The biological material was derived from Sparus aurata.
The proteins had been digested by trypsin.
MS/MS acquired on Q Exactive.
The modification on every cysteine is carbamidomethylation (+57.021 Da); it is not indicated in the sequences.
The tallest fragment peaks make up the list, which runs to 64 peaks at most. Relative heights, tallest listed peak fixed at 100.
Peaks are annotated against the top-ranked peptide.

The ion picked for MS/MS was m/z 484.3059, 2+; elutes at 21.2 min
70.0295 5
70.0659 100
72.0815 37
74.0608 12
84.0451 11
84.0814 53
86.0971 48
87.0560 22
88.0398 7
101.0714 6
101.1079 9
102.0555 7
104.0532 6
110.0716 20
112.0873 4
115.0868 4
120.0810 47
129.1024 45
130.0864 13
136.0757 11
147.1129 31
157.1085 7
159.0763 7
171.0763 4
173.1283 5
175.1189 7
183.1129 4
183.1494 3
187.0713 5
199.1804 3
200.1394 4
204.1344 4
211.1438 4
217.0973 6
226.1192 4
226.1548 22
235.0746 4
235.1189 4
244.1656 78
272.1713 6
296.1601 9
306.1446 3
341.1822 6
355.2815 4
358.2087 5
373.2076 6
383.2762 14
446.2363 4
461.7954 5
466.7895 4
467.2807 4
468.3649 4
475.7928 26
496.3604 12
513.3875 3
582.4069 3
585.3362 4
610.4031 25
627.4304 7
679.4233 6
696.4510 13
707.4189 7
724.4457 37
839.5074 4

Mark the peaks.
147.1129 y(1)+, 244.1656 y(2)+, 358.2087 y(3)+, 585.3362 y(5)+, 383.2762 b(3)+, 496.3604 b(4)+, 610.4031 b(5)+, 724.4457 b(6)+, 129.1024 y(1)-H2O+, 130.0864 y(1)-NH3+, 226.1548 y(2)-H2O+, 341.1822 y(3)-NH3+, 707.4189 b(6)-NH3+, 355.2815 a(3)+, 468.3649 a(4)+, 582.4069 a(5)+, 696.4510 a(6)+, 475.7928 precursor-NH3++, 70.0659 immonium P, 84.0814 immonium K-NH3, 86.0971 immonium L/I, 87.0560 immonium N, 101.1079 immonium K, 112.0873 immonium R-NH3

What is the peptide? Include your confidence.
RIILNNPK
Assignment confidence: 99%
Other contenders: none close

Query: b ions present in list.
b3, b4, b5 and b6.

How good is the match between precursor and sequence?
Theoretical m/z 484.3060; mass error -0.2 ppm.